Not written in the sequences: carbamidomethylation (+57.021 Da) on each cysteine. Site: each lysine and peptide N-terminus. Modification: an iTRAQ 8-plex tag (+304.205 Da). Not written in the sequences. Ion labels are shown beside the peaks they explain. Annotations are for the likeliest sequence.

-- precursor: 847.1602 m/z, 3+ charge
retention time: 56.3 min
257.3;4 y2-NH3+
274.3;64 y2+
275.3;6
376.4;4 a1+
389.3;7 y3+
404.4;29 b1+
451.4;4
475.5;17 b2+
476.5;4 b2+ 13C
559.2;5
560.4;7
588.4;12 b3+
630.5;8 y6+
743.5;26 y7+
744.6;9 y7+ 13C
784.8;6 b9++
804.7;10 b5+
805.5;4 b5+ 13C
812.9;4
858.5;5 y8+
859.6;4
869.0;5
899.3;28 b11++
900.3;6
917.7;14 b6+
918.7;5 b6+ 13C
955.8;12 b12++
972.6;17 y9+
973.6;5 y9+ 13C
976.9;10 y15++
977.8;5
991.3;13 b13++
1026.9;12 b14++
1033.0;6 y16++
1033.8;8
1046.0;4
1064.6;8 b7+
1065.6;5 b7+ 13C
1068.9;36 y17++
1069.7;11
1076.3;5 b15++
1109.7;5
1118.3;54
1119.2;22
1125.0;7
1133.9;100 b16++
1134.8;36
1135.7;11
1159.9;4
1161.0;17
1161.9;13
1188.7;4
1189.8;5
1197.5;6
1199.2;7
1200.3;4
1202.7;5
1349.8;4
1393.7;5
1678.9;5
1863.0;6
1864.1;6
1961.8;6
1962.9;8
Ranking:
- VAISELFAKNDLAAVDVR 0.99
Molecular formula: C100[13C]14H191N29[15N]2O33
Theoretical neutral mass: 2538.4631 Da
Explained intensity: 61%
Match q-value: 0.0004
Precursor neutral mass: 2538.459 Da
Residues the ladder does not order: S4-E5, A8-K9, V17-R18

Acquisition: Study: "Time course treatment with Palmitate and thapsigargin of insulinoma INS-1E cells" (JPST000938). The origin of the sample is Rattus rattus. Experimental condition: material: INS-1E insulinoma cells; strain: INS-1E. The proteins underwent trypsin digestion. The fragmentation method was CID, and the measurements were made on LTQ Orbitrap Velos. Fragment tolerance: 0.5 m/z.